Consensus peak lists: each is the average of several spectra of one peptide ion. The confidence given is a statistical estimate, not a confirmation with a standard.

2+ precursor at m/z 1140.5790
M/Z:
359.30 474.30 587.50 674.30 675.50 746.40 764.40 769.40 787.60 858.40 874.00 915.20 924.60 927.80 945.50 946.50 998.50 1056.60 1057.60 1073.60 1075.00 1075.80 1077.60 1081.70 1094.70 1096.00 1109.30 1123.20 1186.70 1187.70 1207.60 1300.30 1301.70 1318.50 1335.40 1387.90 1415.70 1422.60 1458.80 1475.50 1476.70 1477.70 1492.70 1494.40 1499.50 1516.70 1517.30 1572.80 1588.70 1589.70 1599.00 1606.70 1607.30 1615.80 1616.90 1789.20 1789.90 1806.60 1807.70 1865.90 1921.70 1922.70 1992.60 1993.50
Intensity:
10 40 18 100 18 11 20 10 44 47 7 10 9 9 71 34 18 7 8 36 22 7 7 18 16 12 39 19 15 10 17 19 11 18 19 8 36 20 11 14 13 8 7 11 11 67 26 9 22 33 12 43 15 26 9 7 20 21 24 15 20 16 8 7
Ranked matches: {"VWESYVTDNLQSALSLDALR": "99%"}
PTMs: none
Calculated mass: 2279.1434 Da
Matched intensity: 71%
Cleavages seen: 13 of 19
Species: Schizosaccharomyces pombe
Residues whose order the peaks leave open: V1-E3, S4-Y5, D8-N9, A18-R20
Marked peaks:
359.30 → y3
474.30 → y4
587.50 → y5
674.30 → y6
746.40 → b6-H2O
764.40 → b6
769.40 → y7-H2O
787.60 → y7
858.40 → y8
924.60 → y17-H2O 2+
945.50 → y9
946.50 → y9 isotope
1056.60 → y10-NH3
1073.60 → y10
1077.60 → b9-NH3
1186.70 → y11
1187.70 → y11 isotope
1207.60 → b10
1318.50 → b11-NH3
1335.40 → b11
1415.70 → y13
1422.60 → b12
1475.50 → b13-H2O
1476.70 → b13-H2O isotope
1516.70 → y14
1588.70 → b14-H2O
1589.70 → b14-NH3
1606.70 → b14
1615.80 → y15
1616.90 → y15 isotope
1789.90 → b16-NH3
1806.60 → b16
1807.70 → b16 isotope
1865.90 → y17
1921.70 → b17
1922.70 → b17 isotope

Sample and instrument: The sample comes from Schizosaccharomyces pombe. MS/MS fragmentation: CID. Expect fragment mass errors of up to 0.5 m/z.